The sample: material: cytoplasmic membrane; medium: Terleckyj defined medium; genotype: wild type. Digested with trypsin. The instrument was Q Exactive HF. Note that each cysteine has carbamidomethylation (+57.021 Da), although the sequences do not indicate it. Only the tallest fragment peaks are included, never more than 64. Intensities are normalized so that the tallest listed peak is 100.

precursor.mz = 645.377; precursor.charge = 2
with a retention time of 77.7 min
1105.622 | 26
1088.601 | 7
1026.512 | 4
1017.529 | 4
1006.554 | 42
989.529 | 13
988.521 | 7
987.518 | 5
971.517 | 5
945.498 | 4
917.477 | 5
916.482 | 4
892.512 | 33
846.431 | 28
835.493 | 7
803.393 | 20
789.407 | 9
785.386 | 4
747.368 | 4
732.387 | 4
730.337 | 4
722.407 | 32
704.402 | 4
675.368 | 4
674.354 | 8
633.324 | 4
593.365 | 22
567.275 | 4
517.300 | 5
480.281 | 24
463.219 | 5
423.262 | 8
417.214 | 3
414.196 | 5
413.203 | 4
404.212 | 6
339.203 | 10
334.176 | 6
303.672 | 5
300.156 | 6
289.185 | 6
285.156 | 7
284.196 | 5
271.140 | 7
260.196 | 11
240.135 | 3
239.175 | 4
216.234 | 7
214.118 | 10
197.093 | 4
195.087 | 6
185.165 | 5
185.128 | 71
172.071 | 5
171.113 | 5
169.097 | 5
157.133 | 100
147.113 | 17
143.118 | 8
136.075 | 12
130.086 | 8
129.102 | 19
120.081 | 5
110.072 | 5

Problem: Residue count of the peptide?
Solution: Residues: 12.

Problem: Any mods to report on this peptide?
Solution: No, none.

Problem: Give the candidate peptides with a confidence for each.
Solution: AIVNGIELGYIK
Reliability: firm

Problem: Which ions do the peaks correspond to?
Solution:
| m/z | ion |
|---|---|
| 147.113 | y(1) +K |
| 260.196 | y(2) +I |
| 423.262 | y(3) +Y |
| 480.281 | y(4) +G |
| 593.365 | y(5) +L |
| 722.407 | y(6) +E |
| 835.493 | y(7) +I |
| 892.512 | y(8) +G |
| 1006.554 | y(9) +N |
| 1105.622 | y(10) +V |
| 185.128 | b(2) +AI |
| 284.196 | b(3) +V |
| 129.102 | y(1)-H2O |
| 130.086 | y(1)-NH3 |
| 704.402 | y(6)-H2O |
| 989.529 | y(9)-NH3 |
| 1088.601 | y(10)-NH3 |
| 157.133 | a(2) |
| 143.118 | GI-CO internal |
| 171.113 | GI internal |
| 172.071 | NG internal |
| 214.118 | VN internal |
| 271.140 | VNG internal |
| 285.156 | NGI internal |
| 300.156 | GIE internal |
| 334.176 | LGY internal |
| 414.196 | NGIE internal |
| 463.219 | ELGY internal |
| 136.075 | immonium Y |
Probable second peptide in the scan: DFKPDTVIAVGGGSALDAAK (3+, m/z 644.67): y(3) 289.185, y(4) 404.212, y(5) 517.300, y(7) 675.368, y(8) 732.387, y(9) 789.407, b(7) 803.393, y(10) 846.431, b(8) 916.482, y(11) 945.498, b(9) 987.518